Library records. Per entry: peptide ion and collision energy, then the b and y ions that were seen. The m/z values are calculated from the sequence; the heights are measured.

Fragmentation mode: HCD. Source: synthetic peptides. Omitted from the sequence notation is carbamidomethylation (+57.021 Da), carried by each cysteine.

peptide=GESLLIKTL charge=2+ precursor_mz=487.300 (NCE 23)
132.102  17 = y1+; 187.071  57 = b2+;
233.150  34 = y2+; 274.103  34 = b3+;
294.210  3 = y5++; 350.752  3 = y6++;
361.245  57 = y3+; 371.229  3 = b7++;
387.187  18 = b4+; 394.268  16 = y7++;
421.753  3 = b8++; 474.329  69 = y4+;
500.271  28 = b5+; 587.413  100 = y5+;
613.356  24 = b6+; 700.497  29 = y6+;
741.451  5 = b7+; 787.529  75 = y7+;
842.498  24 = b8+

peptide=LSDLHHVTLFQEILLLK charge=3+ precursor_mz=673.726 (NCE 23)
147.113  30 = y1+; 187.144  4 = y3++;
201.123  29 = b2+; 260.197  29 = y2+;
316.150  16 = b3+; 352.180  5 = b6++;
373.281  26 = y3+; 401.714  27 = b7++;
428.779  21 = y7++; 429.234  3 = b4+;
452.238  77 = b8++; 486.365  27 = y4+;
502.313  51 = y8++; 508.780  100 = b9++;
558.855  12 = y9++; 566.293  9 = b5+;
582.314  91 = b10++; 599.449  35 = y5+;
609.379  10 = y10++; 646.343  86 = b11++;
658.913  4 = y11++; 703.352  21 = b6+;
710.865  58 = b12++; 727.443  14 = y12++;
728.492  88 = y6+; 767.407  34 = b13++;
795.972  21 = y13++; 802.421  19 = b7+;
823.949  39 = b14++; 852.514  12 = y14++;
856.550  87 = y7+; 880.491  25 = b15++;
903.468  19 = b8+; 910.027  51 = y15++;
937.033  14 = b16++; 953.543  55 = y16++;
1003.619  60 = y8+; 1016.552  26 = b9+;
1116.703  22 = y9+; 1163.621  14 = b10+;
1217.750  16 = y10+; 1291.679  1 = b11+

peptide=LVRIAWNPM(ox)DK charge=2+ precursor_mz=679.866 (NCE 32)
147.113  20 = y1+; 213.160  2 = b2+;
262.140  21 = y2+; 369.261  10 = b3+;
409.175  2 = y3+; 427.256  7 = b7++;
475.782  3 = b8++; 482.345  4 = b4+;
506.228  35 = y4+; 553.382  9 = b5+;
620.271  7 = y5+; 739.461  22 = b6+;
806.350  5 = y6+; 853.504  100 = b7+;
877.387  4 = y7+; 990.471  3 = y8+;
1097.592  7 = b9+; 1212.619  7 = b10+

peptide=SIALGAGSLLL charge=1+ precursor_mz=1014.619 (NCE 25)
201.123  4 = b2+; 245.186  4 = y2+;
272.160  20 = b3+; 358.270  2 = y3+;
385.245  16 = b4+; 442.266  29 = b5+;
502.324  7 = y5+; 513.303  33 = b6+;
570.325  64 = b7+; 573.361  18 = y6+;
630.382  60 = y7+; 657.357  76 = b8+;
743.466  47 = y8+; 770.441  100 = b9+;
814.503  29 = y9+; 883.525  84 = b10+

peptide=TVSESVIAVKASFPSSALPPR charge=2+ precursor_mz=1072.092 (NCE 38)
175.119  30 = y1+; 201.123  42 = b2+;
272.172  24 = y2+; 288.155  11 = b3+;
369.224  77 = y3+; 417.198  6 = b4+;
482.309  6 = y4+; 504.230  15 = b5+;
603.298  7 = b6+; 629.351  6 = y12++;
640.378  6 = y6+; 824.462  69 = y8+;
971.531  36 = y9+; 1058.563  66 = y10+;
1129.600  100 = y11+; 1257.695  98 = y12+;
1356.763  54 = y13+; 1427.801  66 = y14+;
1540.885  44 = y15+

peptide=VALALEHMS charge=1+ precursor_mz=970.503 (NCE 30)
171.113  6 = b2+; 237.090  6 = y2+;
284.197  30 = b3+; 355.234  39 = b4+;
374.149  100 = y3+; 468.318  16 = b5+;
503.192  29 = y4+; 597.361  27 = b6+;
616.276  22 = y5+; 687.313  17 = y6+;
734.420  74 = b7+; 800.397  14 = y7+;
865.460  40 = b8+

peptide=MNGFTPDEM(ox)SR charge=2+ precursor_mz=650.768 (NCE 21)
246.091  19 = b2+; 262.151  2 = y2+;
303.112  12 = b3+; 375.658  3 = y6++;
409.186  2 = y3+; 426.182  4 = y7++;
450.181  14 = b4+; 528.227  3 = y9++;
538.229  4 = y4+; 551.228  16 = b5+;
585.248  8 = y10++; 653.256  2 = y5+;
750.309  100 = y6+; 851.356  48 = y7+;
998.425  8 = y8+; 1055.446  26 = y9+;
1169.489  3 = y10+

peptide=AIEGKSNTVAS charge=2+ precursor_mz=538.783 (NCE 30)
106.050  23 = y1+; 177.087  76 = y2+;
185.128  73 = b2+; 276.155  2 = y3+;
314.171  9 = b3+; 371.193  1 = b4+;
401.209  23 = b8++; 450.743  8 = b9++;
486.261  3 = b10++; 499.287  7 = b5+;
503.264  2 = y10++; 586.320  3 = b6+;
700.362  8 = b7+; 763.394  24 = y8+;
801.410  100 = b8+; 892.437  66 = y9+;
900.479  41 = b9+; 971.516  2 = b10+

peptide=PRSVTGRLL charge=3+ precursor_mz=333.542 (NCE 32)
127.584  5 = b2++; 132.102  5 = y1+;
171.100  17 = b3++; 220.634  1 = b4++;
245.186  9 = y2+; 254.161  65 = b2+;
280.182  1 = y5++; 341.193  59 = b3+;
377.720  11 = b7++; 401.287  6 = y3+;
440.262  27 = b4+; 451.283  10 = y8++;
458.309  100 = y4+; 559.356  88 = y5+;
598.331  2 = b6+; 658.425  2 = y6+;
745.457  2 = y7+

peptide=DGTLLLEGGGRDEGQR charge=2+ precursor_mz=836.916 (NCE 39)
173.056  5 = b2+; 175.119  79 = y1+;
274.103  100 = b3+; 303.178  4 = y2+;
360.199  43 = y3+; 387.187  31 = b4+;
466.221  58 = y9++; 489.242  76 = y4+;
500.271  16 = b5+; 530.742  5 = y10++;
604.269  16 = y5+; 643.826  9 = y12++;
700.368  11 = y13++; 779.403  85 = y15++;
931.434  7 = y9+; 1060.477  8 = y10+;
1069.564  14 = b11+; 1173.561  7 = y11+;
1184.591  22 = b12+; 1286.645  7 = y12+;
1313.633  5 = b13+; 1498.713  5 = b15+

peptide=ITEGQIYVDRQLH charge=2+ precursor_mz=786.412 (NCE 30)
156.077  89 = y1+; 215.139  24 = b2+;
269.161  13 = y2+; 529.262  29 = b5+;
553.320  22 = y4+; 586.315  6 = y9++;
614.825  23 = y10++; 642.346  14 = b6+;
652.336  5 = b11++; 668.347  34 = y5+;
679.347  24 = y11++; 729.870  33 = y12++;
767.416  35 = y6+; 930.479  100 = y7+;
1043.563  51 = y8+; 1171.622  7 = y9+;
1175.605  7 = b10+; 1228.643  21 = y10+;
1303.664  13 = b11+; 1357.686  13 = y11+;
1416.748  35 = b12+

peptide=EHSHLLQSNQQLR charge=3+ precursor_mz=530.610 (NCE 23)
175.119  15 = y1+; 267.109  13 = b2+;
288.203  17 = y2+; 302.646  9 = b5++;
329.685  9 = y5++; 359.188  47 = b6++;
373.201  23 = y6++; 416.262  31 = y3+;
423.217  90 = b7++; 437.230  36 = y7++;
466.733  22 = b8++; 491.200  14 = b4+;
493.773  19 = y8++; 523.754  8 = b9++;
544.320  43 = y4+; 587.784  14 = b10++;
604.284  28 = b5+; 651.813  7 = b11++;
658.363  36 = y5+; 662.360  29 = y11++;
717.368  26 = b6+; 745.395  100 = y6+;
845.426  8 = b7+; 873.454  59 = y7+